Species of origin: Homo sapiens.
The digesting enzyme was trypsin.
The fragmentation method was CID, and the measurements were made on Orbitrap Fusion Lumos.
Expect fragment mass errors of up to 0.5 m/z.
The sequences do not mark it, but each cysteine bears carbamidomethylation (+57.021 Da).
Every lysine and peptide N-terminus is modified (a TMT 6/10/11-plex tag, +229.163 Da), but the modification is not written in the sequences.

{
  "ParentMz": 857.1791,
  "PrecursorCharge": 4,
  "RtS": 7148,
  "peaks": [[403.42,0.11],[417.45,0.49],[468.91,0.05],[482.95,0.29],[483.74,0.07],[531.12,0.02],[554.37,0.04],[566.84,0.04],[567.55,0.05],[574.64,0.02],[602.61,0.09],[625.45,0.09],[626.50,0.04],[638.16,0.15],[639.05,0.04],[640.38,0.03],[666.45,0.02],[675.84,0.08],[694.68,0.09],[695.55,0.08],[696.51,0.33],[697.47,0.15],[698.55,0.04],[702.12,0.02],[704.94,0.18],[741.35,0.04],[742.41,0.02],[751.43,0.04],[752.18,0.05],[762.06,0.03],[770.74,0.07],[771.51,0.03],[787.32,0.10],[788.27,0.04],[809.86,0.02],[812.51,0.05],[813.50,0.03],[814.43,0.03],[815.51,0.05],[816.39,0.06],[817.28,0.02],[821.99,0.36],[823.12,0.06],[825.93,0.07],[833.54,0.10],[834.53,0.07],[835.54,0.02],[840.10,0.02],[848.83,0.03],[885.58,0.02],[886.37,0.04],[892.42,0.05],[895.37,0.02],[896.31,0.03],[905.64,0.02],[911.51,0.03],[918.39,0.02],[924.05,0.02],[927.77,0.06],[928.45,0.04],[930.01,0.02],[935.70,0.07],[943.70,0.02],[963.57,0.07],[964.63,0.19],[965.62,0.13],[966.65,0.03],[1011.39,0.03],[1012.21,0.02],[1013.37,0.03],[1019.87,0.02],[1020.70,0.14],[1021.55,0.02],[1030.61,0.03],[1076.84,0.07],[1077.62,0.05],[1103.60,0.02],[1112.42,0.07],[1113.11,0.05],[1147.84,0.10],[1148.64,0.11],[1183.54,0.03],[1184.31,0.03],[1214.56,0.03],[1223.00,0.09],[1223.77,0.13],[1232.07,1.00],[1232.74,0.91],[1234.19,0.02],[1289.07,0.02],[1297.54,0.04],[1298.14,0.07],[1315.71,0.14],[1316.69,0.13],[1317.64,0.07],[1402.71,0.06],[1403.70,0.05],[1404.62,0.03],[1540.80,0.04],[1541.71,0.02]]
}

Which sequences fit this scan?
1. PNLAAHMPAAALNAAGSVHSPSTSMATSSQYR, 99%

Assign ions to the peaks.
b6^2+	417.45
b7^2+	482.95
b3	554.37
b10^2+	602.61
b4	625.45
b4 iso1	626.50
b11^2+	638.16
y5	640.38
b12^2+	694.68
b5	696.51
b5 iso1	697.47
y6	741.35
y6 iso1	742.41
b14^2+	787.32
y7	812.51
y7 iso1	813.50
b6	833.54
b7	964.63
b7 iso1	965.62
y9	1030.61
y23^2+	1147.84
y25^2+	1232.07
y12	1315.71
y12 iso1	1316.69
y13	1402.71
y13 iso1	1403.70

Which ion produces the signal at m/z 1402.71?
m/z 1402.71 is assigned as y13, that is, the last 13 residues (SPSTSMATSSQYR), charge 1+.

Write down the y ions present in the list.
y5, y6, y7, y9, y12, y13, y23 and y25.

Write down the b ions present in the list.
b3, b4, b5, b6, b7, b10, b11, b12 and b14.